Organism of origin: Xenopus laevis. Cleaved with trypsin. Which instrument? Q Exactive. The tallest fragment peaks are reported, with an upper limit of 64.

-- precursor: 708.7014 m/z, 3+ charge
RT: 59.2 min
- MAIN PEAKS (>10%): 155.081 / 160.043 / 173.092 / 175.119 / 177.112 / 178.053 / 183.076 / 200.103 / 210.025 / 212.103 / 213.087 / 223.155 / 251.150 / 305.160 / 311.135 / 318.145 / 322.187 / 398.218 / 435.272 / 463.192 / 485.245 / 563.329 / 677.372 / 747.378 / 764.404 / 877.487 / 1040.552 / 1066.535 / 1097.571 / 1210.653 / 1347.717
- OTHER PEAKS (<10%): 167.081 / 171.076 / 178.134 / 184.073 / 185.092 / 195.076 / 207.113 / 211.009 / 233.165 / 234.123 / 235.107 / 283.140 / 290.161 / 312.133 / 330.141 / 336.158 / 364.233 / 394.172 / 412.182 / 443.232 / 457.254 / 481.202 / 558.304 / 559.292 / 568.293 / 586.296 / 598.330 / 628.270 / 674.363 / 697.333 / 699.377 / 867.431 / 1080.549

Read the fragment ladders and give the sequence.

Neutral mass 2123.082 Da (precursor m/z 708.7014, 3+).

y ladder from the C-terminus, baseline water + proton = 19.018:
y1 175.119: +156.101 = R
y2 322.187: +147.068 = F
y3 435.272: +113.085 = L/I
y4 563.329: +128.057 = Q
y5 677.372: +114.043 = N
y6 764.404: +87.032 = S
y7 877.487: +113.083 = L/I
y8 1040.552: +163.065 = Y
y9 1097.571: +57.019 = G
y10 1210.653: +113.082 = L/I
y11 1347.717: +137.064 = H
Taking the last y ion from MH+ leaves 776.37 = a gap, not read here

What the steps support is <gap 776.37>HLGYLSNQLFR; they leave the rest open. L stands for leucine or isoleucine, which have the same mass.

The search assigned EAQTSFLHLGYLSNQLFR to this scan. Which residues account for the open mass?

- EAQTSFL: calculated 776.370, observed 776.37
Calculated mass 2123.080 Da; observed 2123.082 Da.

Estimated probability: 99%
Ions assigned:
y1 175.119
y2 322.187
y3 435.272
y4 563.329
y5 677.372
y6 764.404
y7 877.487
y8 1040.552
y9 1097.571
y10 1210.653
y11 1347.717
y11++ 674.363
y2-NH3 305.160
y6-NH3 747.378
y9-NH3 1080.549
b2-H2O 183.076
b3-H2O 311.135
b4-H2O 412.182
b10-H2O 1066.535
a2 173.092
internal AQ 200.103
internal SF-CO 207.113
internal LH-CO 223.155
internal SF 235.107
internal LH 251.150
internal TSF-H2O 318.145
internal SNQ 330.141
internal TSF 336.158
internal LHL 364.233
internal FLH 398.218